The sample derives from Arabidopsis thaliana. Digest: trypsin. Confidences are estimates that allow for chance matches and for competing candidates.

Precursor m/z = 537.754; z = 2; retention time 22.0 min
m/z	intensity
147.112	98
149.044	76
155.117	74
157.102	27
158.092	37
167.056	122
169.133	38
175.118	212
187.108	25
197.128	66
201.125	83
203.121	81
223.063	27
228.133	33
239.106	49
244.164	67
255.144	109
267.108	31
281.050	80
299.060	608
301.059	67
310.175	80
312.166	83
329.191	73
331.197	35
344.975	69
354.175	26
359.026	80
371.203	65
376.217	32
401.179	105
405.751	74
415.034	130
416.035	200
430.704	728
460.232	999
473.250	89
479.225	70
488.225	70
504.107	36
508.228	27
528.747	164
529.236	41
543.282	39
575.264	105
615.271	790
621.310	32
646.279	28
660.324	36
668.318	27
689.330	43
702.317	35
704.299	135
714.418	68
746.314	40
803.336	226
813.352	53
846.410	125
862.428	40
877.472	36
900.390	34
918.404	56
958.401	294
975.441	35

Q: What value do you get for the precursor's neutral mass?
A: From (m/z − 1.00728) × 2 we get 1073.493 Da.

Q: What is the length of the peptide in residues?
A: Length: 9 residues.

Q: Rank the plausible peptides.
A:
1) VDREDMGPR | 0.99

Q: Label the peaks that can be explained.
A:
- 460.232: y4
- 615.271: b5
- 430.704: y7²⁺
- 958.401: y8-NH3
- 803.336: b7
- 175.118: y1
- 528.747: parent-H2O²⁺
- 704.299: y6
- 255.144: y2-NH3
- 401.179: int. DRE
- 575.264: y5
- 312.166: y3-NH3
- 329.191: y3
- 488.225: y8²⁺
- 371.203: b3
- 529.236: parent-NH3²⁺
- 746.314: b6
- 158.092: y1-NH3
- 975.441: y8
- 900.390: b8
- 354.175: b3-NH3
- 187.108: a2

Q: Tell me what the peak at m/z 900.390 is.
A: m/z 900.390 = b8; the first 8 residues (VDREDMGP), charge 1+.